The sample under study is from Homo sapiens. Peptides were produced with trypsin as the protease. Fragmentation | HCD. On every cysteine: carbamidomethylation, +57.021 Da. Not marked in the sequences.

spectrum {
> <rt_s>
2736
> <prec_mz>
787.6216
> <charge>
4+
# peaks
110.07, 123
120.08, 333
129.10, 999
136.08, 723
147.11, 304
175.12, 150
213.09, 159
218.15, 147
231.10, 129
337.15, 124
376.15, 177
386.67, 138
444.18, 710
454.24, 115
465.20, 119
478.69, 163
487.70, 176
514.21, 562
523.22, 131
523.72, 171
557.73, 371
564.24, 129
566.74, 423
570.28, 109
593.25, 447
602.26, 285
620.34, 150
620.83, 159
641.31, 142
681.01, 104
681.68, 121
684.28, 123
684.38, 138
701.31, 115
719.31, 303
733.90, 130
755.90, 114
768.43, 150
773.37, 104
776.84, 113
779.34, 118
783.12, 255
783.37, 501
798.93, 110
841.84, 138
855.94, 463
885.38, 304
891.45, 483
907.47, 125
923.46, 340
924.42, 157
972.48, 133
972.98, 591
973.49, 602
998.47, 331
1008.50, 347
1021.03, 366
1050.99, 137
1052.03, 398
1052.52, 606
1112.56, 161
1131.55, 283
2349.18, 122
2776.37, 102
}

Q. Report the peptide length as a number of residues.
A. It contains 28 residues.

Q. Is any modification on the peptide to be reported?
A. No.

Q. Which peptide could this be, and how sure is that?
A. YREDHADSASAYADEVKKIIEDAHNSGR
Posterior probability: 0.99
Not ruled out: none found

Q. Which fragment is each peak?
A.
| m/z | ion |
|---|---|
| 136.08 | immonium Y |
| 444.18 | b7(2+) |
| 1052.52 | y19(2+) isotope |
| 972.98 | y17(2+) |
| 514.21 | b9-H2O(2+) |
| 783.37 | p-NH3(4+) |
| 891.45 | y16(2+) |
| 855.94 | y15(2+) |
| 593.25 | b11-H2O(2+) |
| 566.74 | b10(2+) |
| 1052.03 | y19(2+) |
| 557.73 | b10-H2O(2+) |
| 1008.50 | y18(2+) |
| 998.47 | y9 |
| 885.38 | y8 |
| 719.31 | b13(2+) |
| 602.26 | b11(2+) |
| 783.12 | p-H2O(4+) |
| 487.70 | b8(2+) |
| 478.69 | b8-H2O(2+) |
| 620.83 | y11(2+) isotope |
| 175.12 | y1 |
| 620.34 | y11(2+) |
| 641.31 | y6 |
| 684.38 | y12(2+) |
| 386.67 | b6(2+) |
| 523.22 | b9(2+) |
| 733.90 | y13(2+) |
| 564.24 | b4 |
| 110.07 | immonium H |
| 684.28 | b5-NH3 |
| 701.31 | b5 |
| 570.28 | y5 |

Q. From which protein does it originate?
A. Ethanolamine-phosphate phospho-lyase (ETNPPL, Q8TBG4), residues 178 to 205.

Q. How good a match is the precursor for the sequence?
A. theoretical_mz=787.6236; error=-2.6 ppm.

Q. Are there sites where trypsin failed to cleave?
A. 3 missed: after R2, K17 and K18.

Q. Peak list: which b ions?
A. b4, b5, b6, b7, b8, b9, b10, b11 and b13.